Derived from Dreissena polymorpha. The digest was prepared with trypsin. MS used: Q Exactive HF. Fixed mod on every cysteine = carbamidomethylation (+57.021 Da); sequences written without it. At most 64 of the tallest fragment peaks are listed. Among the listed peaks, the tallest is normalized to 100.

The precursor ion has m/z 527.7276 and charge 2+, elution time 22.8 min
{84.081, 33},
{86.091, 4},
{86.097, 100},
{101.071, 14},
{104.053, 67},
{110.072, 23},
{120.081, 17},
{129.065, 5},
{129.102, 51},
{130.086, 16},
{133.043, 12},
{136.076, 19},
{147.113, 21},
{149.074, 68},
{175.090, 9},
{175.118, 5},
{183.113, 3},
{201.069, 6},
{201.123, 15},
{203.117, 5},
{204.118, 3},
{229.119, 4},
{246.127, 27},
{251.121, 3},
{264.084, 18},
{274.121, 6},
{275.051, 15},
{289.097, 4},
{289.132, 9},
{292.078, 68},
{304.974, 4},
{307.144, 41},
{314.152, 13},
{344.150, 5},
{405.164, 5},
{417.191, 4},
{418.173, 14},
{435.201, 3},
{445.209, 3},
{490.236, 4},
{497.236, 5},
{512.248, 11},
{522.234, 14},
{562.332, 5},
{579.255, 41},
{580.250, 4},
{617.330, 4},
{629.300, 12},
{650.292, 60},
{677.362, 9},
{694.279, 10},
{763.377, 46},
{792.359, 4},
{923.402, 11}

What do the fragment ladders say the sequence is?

The neutral mass calculated from the precursor m/z 527.7276 and charge 2+ is 1053.441 Da.

Reading from the C-terminal end, the y series starts at water plus a proton (19.018):
y1 147.113: +128.095 = K
y2 307.144: +160.031 = C(+57.02)
y3 435.201: +128.057 = Q
y4 522.234: +87.033 = S
y5 579.255: +57.021 = G
y6 650.292: +71.037 = A
y7 763.377: +113.085 = L/I
y8 923.402: +160.025 = C(+57.02)
From the final y ion to the full peptide (MH+): 131.05 = M

b series from the N-terminal end, starting value H+ (1.007):
b2 292.078: +291.071 = a gap consistent with C(+57.02) + M
b3 405.164: +113.086 = L/I

MCIAGSQCK is the matched peptide, and its calculated mass is 1053.441 Da. Caveat: nothing in these steps tells L from I.

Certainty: 99%
Assigned peaks: 86.097 [L/I immonium], 292.078 [b_2], 104.053 [M immonium], 650.292 [y_6], 129.102 [y_1-18], 763.377 [y_7], 579.255 [y_5], 307.144 [y_2], 84.081 [K-17 immonium], 246.127 [int. CI-28], 147.113 [y_1], 264.084 [a_2], 130.086 [y_1-17], 522.234 [y_4], 418.173 [y_3-17], 101.071 [Q immonium], 133.043 [C(cam) immonium], 923.402 [y_8], 289.132 [y_2-18], 274.121 [int. CI], 129.065 [int. AG], 405.164 [b_3], 289.097 [int. QC], 417.191 [y_3-18], 435.201 [y_3]